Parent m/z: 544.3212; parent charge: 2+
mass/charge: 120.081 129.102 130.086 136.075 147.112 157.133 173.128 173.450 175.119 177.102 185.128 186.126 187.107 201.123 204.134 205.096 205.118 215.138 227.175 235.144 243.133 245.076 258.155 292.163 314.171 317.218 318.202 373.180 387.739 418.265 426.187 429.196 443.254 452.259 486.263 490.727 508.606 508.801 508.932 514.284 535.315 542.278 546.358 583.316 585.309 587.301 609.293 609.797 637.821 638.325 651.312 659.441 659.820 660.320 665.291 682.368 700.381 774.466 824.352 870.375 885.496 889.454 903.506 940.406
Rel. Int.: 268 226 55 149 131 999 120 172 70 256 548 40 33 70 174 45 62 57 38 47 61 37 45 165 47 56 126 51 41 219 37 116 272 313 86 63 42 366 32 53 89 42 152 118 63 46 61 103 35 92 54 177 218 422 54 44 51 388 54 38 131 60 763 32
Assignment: ALEDLKTLGK (firm, 99%)
Mods: none
Calculated monoisotopic mass: 1086.6285 Da
Explained intensity: 61%
Protein's organism: Enterocloster hominis
Neutral mass: 1086.628 Da
Marked peaks: {"129.10": "y1-H2O", "130.09": "y1-NH3", "147.11": "y1", "157.13": "a2", "185.13": "b2", "187.11": "y2-NH3", "204.13": "y2", "215.14": "internal TL", "243.13": "internal LE", "245.08": "internal ED", "314.17": "b3", "317.22": "y3", "387.74": "y7^2", "418.27": "y4", "429.20": "b4", "443.25": "y8-H2O^2", "452.26": "y8^2", "508.80": "y9^2", "514.28": "a5", "535.32": "prec-H2O^2", "542.28": "b5", "546.36": "y5", "659.44": "y6", "774.47": "y7", "885.50": "y8-H2O", "903.51": "y8"}

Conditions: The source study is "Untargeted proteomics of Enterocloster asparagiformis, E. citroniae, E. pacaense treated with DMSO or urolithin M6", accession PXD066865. The sample: material: cell lysate; treatment: vehicle (DMSO); time: 4 h. Protease for the digest: trypsin. Acquisition instrument: Orbitrap Fusion.